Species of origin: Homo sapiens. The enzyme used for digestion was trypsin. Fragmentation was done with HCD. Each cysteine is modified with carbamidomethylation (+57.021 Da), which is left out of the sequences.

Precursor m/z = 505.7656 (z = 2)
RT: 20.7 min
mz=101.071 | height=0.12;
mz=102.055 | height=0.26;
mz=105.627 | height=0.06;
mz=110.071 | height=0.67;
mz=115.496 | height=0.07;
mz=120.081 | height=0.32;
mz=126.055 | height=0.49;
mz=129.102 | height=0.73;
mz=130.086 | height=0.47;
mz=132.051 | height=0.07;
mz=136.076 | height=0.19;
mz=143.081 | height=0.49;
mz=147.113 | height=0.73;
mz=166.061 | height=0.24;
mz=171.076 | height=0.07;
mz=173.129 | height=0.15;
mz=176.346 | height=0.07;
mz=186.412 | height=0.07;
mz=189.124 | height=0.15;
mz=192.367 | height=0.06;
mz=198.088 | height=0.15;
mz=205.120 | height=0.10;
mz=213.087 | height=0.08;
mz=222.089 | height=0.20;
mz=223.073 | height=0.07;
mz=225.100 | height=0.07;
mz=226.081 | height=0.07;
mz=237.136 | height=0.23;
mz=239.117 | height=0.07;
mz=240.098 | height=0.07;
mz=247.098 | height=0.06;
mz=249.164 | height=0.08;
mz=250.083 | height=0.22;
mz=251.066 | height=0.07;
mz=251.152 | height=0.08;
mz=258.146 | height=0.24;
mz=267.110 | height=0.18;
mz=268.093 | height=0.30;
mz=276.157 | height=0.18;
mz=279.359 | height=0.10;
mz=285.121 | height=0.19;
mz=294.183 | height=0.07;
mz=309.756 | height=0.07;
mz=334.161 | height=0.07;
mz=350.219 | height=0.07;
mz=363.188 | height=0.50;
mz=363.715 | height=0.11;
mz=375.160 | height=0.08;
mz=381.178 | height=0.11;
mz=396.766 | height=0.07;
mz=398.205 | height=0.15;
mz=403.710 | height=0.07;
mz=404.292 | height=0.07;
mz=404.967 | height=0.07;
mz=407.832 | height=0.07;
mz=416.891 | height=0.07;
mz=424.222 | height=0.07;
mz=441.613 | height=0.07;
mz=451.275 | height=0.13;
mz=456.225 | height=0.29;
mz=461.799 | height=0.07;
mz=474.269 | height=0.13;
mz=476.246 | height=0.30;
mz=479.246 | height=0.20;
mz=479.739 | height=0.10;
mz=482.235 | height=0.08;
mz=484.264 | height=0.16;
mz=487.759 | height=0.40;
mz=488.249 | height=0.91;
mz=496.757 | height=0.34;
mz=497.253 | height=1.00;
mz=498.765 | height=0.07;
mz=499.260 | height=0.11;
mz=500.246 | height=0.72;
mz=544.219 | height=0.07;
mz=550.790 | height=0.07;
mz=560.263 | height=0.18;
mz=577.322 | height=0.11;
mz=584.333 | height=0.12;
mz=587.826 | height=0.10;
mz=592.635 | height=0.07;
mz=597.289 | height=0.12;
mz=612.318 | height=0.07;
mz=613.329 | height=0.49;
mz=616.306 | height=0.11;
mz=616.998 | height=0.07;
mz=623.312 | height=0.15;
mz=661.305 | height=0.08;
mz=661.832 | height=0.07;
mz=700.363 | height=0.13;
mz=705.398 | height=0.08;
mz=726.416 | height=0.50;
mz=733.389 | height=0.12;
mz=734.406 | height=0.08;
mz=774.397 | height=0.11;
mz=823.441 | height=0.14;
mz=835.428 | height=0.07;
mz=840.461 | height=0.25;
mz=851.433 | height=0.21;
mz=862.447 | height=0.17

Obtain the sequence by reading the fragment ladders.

Precursor m/z 505.7656 at 2+ works out to 1009.517 Da neutral mass.

y ions, from the C-terminus, starting at water plus a proton (19.018):
y1 147.113: +128.095 = K
y2 276.157: +129.044 = E
y3 363.188: +87.031 = S
y4 500.246: +137.058 = H
y5 613.329: +113.083 = L/I
y6 726.416: +113.087 = L/I
y7 840.461: +114.045 = N
Beyond the last y ion, up to the whole peptide (MH+): 170.06 = Q with the terminal +42.01

b series, N-terminal end first, starting from the mass of a proton (1.007):
b1 171.076: +170.069 = Q with the terminal +42.01
b2 285.121: +114.045 = N
b3 398.205: +113.084 = L/I

With a calculated mass of 1009.519 Da, [Acetyl]-QNLLHSEK is the matched peptide. The ladders do not distinguish L from I.

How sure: 99%
Annotation: 147.113 y1, 276.157 y2, 363.188 y3, 500.246 y4, 613.329 y5, 726.416 y6, 363.715 y6^2+, 840.461 y7, 171.076 b1, 285.121 b2, 398.205 b3, 129.102 y1-H2O, 130.086 y1-NH3, 258.146 y2-H2O, 482.235 y4-H2O, 823.441 y7-NH3, 267.110 b2-H2O, 268.093 b2-NH3, 381.178 b3-NH3, 143.081 a1, 496.757 precursor-H2O^2+, 497.253 precursor-NH3^2+, 225.100 HS internal, 251.152 LH internal, 101.071 Imm-Q, 102.055 Imm-E, 110.071 Imm-H